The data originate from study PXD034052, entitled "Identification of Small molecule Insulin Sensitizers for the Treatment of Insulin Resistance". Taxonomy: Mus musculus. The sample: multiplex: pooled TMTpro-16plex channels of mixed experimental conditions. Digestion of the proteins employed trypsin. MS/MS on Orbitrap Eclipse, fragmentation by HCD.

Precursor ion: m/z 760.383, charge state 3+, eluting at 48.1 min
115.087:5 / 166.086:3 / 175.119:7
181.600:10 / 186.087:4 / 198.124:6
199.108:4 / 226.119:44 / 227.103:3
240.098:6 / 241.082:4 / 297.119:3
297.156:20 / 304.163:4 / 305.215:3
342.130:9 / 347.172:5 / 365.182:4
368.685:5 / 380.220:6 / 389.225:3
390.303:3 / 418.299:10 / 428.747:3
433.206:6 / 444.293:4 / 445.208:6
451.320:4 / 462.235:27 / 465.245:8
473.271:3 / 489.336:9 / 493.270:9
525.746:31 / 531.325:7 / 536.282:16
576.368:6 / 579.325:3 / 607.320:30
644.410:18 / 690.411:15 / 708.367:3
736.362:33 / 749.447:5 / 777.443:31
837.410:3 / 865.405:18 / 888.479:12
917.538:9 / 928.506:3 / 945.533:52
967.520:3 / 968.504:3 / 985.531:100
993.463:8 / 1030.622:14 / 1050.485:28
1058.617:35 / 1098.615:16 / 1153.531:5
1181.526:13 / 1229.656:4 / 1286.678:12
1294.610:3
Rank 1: (tmtpro)-C(cam)AAEEQGMLPEDLSGVIR - almost certain, 99%
Modifications: a TMTpro tag on the N-terminus and carbamidomethylation on C1 | Theoretical neutral mass: 2278.1258 Da | Matched intensity: 50% | Bond coverage: 15 of 17 | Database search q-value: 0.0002 | Protein: Guanine nucleotide-binding protein G(i) subunit alpha-2 (Gnai2, P08752) | Species: Mus musculus | Order not fixed by the main ion series: G15-I17
Marked peaks: [(175.119, "y1"), (186.087, "int(QG)"), (199.108, "int(PE-28)"), (227.103, "int(PE)"), (305.215, "whole tag"), (342.130, "int(PED)"), (380.220, "y7^2+"), (444.293, "y4"), (465.245, "b1"), (493.270, "y9^2+"), (531.325, "y5"), (536.282, "b2"), (579.325, "a3"), (607.320, "b3"), (644.410, "y6"), (708.367, "a4"), (736.362, "b4"), (837.410, "a5"), (865.405, "b5"), (888.479, "y8"), (967.520, "y9-18"), (968.504, "y9-17"), (985.531, "y9"), (993.463, "b6"), (1050.485, "b7"), (1098.615, "y10"), (1153.531, "a8"), (1181.526, "b8"), (1229.656, "y11"), (1286.678, "y12"), (1294.610, "b9")]